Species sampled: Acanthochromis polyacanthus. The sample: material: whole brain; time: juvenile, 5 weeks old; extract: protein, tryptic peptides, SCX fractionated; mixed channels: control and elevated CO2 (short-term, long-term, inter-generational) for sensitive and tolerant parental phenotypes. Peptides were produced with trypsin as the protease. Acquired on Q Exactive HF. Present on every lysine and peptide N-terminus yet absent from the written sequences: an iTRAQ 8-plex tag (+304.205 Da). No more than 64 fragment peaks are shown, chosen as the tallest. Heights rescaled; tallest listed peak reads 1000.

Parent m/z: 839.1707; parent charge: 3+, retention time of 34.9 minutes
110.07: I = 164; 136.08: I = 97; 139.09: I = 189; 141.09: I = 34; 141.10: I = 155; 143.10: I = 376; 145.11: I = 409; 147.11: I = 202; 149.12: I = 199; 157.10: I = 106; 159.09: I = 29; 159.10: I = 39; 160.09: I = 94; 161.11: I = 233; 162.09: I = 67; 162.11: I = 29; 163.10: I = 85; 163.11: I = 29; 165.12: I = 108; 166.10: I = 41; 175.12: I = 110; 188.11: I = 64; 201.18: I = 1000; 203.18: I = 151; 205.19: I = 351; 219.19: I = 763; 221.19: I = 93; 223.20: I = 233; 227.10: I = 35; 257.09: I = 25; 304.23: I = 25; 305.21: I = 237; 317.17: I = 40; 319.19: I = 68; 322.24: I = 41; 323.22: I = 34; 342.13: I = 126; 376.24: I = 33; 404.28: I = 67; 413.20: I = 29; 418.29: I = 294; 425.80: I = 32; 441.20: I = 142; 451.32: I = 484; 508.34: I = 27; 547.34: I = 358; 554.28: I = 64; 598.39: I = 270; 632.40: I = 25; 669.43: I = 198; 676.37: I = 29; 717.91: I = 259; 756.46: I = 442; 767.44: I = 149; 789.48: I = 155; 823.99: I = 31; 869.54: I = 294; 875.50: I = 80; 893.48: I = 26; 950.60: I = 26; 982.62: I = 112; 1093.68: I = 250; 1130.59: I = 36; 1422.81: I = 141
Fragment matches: 451.32 is y(1)+, 598.39 is y(2)+, 669.43 is y(3)+, 756.46 is y(4)+, 869.54 is y(5)+, 982.62 is y(6)+, 1422.81 is y(10)+, 418.29 is b(1)+, 425.80 is b(2)++, 1093.68 is b(5)+, 547.34 is b(5)++, 717.91 is b(8)++, 767.44 is b(9)++, 823.99 is b(10)++, 342.13 is int. DPE, 441.20 is int. PEDV, 305.21 is tag ion
Call: LKGADPEDVILSAFK (confidence 0.99)
Precursor mass error: +3.1 ppm
Bond coverage: 10 of 14
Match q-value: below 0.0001